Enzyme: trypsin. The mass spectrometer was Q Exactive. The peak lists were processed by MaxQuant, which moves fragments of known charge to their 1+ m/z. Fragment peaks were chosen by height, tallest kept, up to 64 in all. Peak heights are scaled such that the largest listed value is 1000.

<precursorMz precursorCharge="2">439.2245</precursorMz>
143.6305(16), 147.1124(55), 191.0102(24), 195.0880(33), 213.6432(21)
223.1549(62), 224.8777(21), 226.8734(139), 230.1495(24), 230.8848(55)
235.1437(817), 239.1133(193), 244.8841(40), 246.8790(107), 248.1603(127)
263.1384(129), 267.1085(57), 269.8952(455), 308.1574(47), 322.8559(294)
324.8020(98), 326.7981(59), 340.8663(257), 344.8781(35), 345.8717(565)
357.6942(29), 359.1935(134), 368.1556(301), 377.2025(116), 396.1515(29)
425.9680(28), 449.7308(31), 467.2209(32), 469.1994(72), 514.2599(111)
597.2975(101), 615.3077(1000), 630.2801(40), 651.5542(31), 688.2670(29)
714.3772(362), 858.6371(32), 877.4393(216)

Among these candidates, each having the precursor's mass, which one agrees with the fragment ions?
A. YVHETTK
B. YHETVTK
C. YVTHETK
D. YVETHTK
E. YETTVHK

Which one? C, YVTHETK. b and y ion matches: 8 for A, 5 for B, 10 for C, 8 for D and 3 for E.

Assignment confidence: near certain, 99%
Fragment matches: y1 (147.1124); y2-H2O (230.1495); a2 (235.1437); int TH (239.1133); y2 (248.1603); b2 (263.1384); int HE (267.1085); y5^2+ (308.1574); y6^2+ (357.6942); y3-H2O (359.1935); int THE (368.1556); y3 (377.2025); int VTHE (467.2209); int THET (469.1994); y4 (514.2599); y5-H2O (597.2975); y5 (615.3077); b5 (630.2801); y6 (714.3772); prec (877.4393)